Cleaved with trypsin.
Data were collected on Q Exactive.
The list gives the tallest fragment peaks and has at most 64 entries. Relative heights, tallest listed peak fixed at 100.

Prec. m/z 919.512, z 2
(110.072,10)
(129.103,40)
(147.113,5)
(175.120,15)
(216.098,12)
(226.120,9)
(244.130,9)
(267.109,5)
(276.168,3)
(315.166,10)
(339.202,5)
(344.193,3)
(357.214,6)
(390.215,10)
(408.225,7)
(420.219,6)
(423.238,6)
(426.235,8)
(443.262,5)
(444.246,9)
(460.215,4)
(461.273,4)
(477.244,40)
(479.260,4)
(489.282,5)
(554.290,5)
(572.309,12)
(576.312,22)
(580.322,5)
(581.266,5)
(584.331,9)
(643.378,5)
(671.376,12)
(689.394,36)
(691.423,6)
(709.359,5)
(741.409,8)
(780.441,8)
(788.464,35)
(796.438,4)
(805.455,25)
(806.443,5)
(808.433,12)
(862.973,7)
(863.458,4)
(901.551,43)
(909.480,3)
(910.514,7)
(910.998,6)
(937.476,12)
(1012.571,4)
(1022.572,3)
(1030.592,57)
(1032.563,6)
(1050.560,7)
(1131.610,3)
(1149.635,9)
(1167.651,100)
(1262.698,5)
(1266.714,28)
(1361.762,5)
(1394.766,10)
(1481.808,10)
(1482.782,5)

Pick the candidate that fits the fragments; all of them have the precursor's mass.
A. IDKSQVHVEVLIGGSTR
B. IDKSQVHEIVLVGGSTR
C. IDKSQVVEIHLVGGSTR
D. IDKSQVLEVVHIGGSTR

Choose B, IDKSQVHEIVLVGGSTR. b and y ions matched in the spectrum: 19 for A, 27 for B, 22 for C and 18 for D.

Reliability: 0.99
Fragment matches: 1167.651 (y11+), 1030.592 (y10+), 901.551 (y9+), 477.244 (y5+), 689.394 (y7+), 788.464 (y8+), 1266.714 (y12+), 805.455 (y15++), 576.312 (y6+), 175.120 (y1+), 216.098 (internal-SQ), 671.376 (b6+), 937.476 (b8+), 572.309 (b5+), 808.433 (b7+), 1481.808 (y14+), 110.072 (H immonium), 1394.766 (y13+), 315.166 (internal-SQV), 1149.635 (b10+), 244.130 (internal-DK), 584.331 (y11++), 444.246 (b4+), 426.235 (b4-H2O+), 741.409 (y14++), 780.441 (a7+), 1050.560 (b9+), 910.514 (precursor-H2O++), 862.973 (y16++), 910.998 (precursor-NH3++), 420.219 (y4+), 357.214 (b3+), 1032.563 (b9-H2O+), 643.378 (a6+), 443.262 (internal-KSQV), 554.290 (b5-H2O+), 267.109 (internal-HE), 1262.698 (b11+), 1361.762 (b12+), 339.202 (b3-H2O+), 479.260 (internal-VHEI), 460.215 (y5-NH3+), 796.438 (y15-H2O++), 1012.571 (y10-H2O+), 909.480 (a8+), 276.168 (y2+), 344.193 (internal-KSQ), 1131.610 (b10-H2O+), 1022.572 (a9+)